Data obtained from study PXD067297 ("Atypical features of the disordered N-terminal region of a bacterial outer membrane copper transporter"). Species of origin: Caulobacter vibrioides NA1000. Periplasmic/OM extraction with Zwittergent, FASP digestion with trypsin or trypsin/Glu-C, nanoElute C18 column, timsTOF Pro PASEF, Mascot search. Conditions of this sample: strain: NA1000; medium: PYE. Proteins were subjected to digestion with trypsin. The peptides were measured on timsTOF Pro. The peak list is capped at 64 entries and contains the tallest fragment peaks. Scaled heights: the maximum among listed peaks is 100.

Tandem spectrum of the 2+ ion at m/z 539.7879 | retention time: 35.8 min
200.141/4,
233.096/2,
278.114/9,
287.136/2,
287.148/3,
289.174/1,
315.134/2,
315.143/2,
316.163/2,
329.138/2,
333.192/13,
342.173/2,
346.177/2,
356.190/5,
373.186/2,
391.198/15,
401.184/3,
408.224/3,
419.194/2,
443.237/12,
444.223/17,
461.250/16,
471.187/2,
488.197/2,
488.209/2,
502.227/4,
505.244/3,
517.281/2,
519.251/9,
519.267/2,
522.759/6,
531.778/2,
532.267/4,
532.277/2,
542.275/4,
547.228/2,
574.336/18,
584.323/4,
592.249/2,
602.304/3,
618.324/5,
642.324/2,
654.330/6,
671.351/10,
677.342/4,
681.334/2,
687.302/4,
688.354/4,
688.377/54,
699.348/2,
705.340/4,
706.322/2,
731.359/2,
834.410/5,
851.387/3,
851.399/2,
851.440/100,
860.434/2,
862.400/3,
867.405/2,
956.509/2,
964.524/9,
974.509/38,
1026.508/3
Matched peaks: {"y6": 851.44, "y5": 688.38, "y4": 574.34, "y3-NH3": 444.22, "y3": 461.25, "b3": 391.20, "y2": 333.19, "y3-H2O": 443.24, "y5-NH3": 671.35, "YN internal": 278.11, "y7": 964.52, "y6-NH3": 834.41, "b5": 618.32, "NIQ internal": 356.19, "a2": 200.14, "NIQW internal": 542.28, "QW-CO internal": 287.15, "b4": 505.24, "b3-H2O": 373.19, "y2-NH3": 316.16, "b4-NH3": 488.21, "QW internal": 315.14}
Putative IDs:
1. NLYNIQWK: 99%
Mass error: +0.5 ppm | Intensity explained: 67% | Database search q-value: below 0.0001 | Precursor neutral mass: 1077.561 Da | Order not shown by the fragments: W7-K8